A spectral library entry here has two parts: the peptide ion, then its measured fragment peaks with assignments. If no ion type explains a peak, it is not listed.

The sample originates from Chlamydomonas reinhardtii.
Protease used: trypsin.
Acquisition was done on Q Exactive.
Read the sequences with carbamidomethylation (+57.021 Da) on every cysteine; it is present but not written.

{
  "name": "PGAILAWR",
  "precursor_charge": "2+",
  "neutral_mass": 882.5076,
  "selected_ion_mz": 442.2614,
  "mz_values": [883.517,786.459,729.437,658.403,545.319,432.238,361.204],
  "intensity_values": [1.00,0.40,0.36,0.25,0.47,0.28,0.06],
  "annotation": ["p","y7","y6","y5","y4","y3","y2"]
}
Confidence: firm, 99%